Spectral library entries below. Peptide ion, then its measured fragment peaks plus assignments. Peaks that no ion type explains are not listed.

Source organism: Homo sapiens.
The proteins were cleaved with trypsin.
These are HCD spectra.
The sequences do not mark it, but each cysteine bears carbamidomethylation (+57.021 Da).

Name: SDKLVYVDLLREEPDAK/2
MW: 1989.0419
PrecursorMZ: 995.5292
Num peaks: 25
147.113 9 y1+
218.150 47 y2+
244.129 9 int DK
284.124 8 int PDA
313.151 13 b3-H2O+
331.161 37 b3+
426.236 27 b4-H2O+
430.232 74 y4+
444.245 79 b4+
515.323 9 a5+
543.318 54 b5+
670.300 15 y6-H2O+
706.381 13 b6+
805.452 14 b7+
830.456 14 y14++
957.511 10 y8+
986.525 30 precursor-H2O++
1070.596 32 y9+
1185.610 48 y10+
1284.670 31 y11+
1430.733 11 y12-NH3+
1447.750 100 y12+
1546.816 39 y13+
1560.836 46 b13+
1772.932 28 b15+
Confidence in the match: very strong, 99%